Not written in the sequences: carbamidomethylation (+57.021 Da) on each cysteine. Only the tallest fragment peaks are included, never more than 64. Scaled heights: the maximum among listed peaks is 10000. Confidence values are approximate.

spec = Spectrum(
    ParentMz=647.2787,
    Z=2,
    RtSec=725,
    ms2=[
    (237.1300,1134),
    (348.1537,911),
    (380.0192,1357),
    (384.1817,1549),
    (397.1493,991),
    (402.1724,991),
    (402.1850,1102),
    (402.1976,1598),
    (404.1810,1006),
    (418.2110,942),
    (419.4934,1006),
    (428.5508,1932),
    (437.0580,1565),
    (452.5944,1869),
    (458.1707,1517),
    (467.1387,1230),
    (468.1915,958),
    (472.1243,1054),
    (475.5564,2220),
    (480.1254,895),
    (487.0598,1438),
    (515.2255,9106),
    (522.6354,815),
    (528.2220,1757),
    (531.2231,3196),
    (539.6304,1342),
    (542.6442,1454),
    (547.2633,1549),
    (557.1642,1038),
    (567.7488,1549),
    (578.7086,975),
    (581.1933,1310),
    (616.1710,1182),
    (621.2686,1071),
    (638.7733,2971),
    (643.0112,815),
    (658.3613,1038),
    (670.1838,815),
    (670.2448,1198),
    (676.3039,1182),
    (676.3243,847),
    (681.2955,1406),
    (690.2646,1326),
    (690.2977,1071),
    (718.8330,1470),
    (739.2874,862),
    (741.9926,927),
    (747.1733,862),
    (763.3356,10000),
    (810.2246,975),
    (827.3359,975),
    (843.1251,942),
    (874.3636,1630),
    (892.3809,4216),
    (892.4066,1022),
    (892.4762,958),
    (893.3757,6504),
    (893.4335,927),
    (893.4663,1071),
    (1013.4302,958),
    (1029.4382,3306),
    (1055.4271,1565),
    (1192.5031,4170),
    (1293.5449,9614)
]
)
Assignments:
* 547.2633 = y4
* 676.3039 = y5 +E
* 763.3356 = y6 +S
* 892.3809 = y7 +E
* 1029.4382 = y8 +H
* 515.2255 = y8²⁺
* 1192.5031 = y9 +Y
* 402.1724 = b3 +TYH
* 531.2231 = b4 +E
* 874.3636 = y7-H2O
* 458.1707 = b8-H2O²⁺
* 638.7733 = precursor-NH3²⁺
* 1293.5449 = precursor
Peptide call: TYHESEEGWR
ID confidence: very strong
Modified residues: none | Formula: C56H76N16O20 | Theoretical neutral mass: 1292.5422 Da | Intensity explained: 45% | Backbone bonds with an ion: 6 of 9 | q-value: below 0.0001 | From protein: Cathepsin La (LOC115149355, A0A674CEP1) | Protein positions: 40-49 | Neutral mass: 1292.543 Da

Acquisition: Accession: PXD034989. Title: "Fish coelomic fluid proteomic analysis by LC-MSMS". The peptides come from proteins digested with trypsin. The peptides were measured on timsTOF Pro.